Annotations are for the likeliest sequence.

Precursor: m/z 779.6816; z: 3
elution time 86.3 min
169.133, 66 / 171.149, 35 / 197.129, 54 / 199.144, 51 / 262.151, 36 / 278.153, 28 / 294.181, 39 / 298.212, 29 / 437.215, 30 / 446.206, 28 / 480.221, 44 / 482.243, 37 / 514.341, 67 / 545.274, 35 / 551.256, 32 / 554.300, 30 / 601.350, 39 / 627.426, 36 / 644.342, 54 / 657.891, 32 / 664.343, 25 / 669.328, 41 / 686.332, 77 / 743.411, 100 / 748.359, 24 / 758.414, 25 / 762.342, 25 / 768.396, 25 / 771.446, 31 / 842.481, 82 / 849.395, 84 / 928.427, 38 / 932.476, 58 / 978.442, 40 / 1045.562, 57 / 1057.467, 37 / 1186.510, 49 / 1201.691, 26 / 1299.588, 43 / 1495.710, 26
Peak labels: 294.181 = y2 | 482.243 = y4 | 686.332 = y6 | 849.395 = y7 | 978.442 = y8
Match: GPAWGNSLFEDNAEYGFGMFK
Estimated confidence: strong
Not ruled out: none found
PTMs: none
Theoretical neutral mass: 2336.0208 Da
Error: +0.9 ppm
Intensity explained: 16%
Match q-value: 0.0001
Species: Entamoeba histolytica
Residues the ladder does not order: G1-A13, G16-F17, G18-M19, F20-K21

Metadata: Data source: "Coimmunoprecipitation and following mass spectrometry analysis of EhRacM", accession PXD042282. This one is from Entamoeba histolytica HM-1:IMSS. Enzyme used for proteolysis: trypsin. Recorded on Orbitrap Fusion Lumos.